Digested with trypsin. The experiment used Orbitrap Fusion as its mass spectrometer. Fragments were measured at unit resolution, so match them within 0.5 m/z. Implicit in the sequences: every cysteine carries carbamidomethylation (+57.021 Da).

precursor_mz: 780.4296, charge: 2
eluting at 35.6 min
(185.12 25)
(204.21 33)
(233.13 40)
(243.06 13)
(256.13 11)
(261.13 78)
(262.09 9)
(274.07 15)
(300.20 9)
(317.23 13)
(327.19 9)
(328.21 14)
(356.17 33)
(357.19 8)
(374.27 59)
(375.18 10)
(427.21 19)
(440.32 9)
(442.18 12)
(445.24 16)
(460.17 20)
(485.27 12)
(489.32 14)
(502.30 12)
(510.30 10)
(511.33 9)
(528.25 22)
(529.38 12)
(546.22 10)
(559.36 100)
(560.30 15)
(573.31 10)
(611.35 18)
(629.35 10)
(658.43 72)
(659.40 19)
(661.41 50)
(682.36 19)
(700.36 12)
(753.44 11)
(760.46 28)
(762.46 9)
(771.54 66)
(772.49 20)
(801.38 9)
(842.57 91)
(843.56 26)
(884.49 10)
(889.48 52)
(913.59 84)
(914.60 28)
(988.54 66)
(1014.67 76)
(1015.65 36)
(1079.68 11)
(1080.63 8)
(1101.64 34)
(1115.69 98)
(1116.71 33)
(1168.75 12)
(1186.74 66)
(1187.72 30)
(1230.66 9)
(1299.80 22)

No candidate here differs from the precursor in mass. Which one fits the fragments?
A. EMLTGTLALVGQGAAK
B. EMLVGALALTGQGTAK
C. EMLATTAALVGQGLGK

Option: C; peptide: EMLATTAALVGQGLGK. Tally of matched b and y ions: 4 for A, 4 for B and 16 for C.

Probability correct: 0.99
Peak assignments: y6 559.36; y12 1115.69; y9 842.57; y10 913.59; b2 261.13; y11 1014.67; y7 658.43; y13 1186.74; y4 or b3 374.27; a2 233.13; y11 M+1 1015.65; b3-H2O or y4-H2O 356.17; y2 204.21; y12 M+1 1116.71; y13 M+1 1187.72; y10 M+1 914.60; y9 M+1 843.56; b5-H2O 528.25; y14 1299.80; b4-H2O 427.21; y7 M+1 659.40; b4 445.24; y6 M+1 560.30; b2-H2O 243.06; y3 317.23; b7-H2O 700.36; y13-H2O or b12-H2O 1168.75; y5-NH3 485.27; y5 502.30; b9-H2O 884.49; b6-H2O 629.35; b5 546.22; y3-NH3 300.20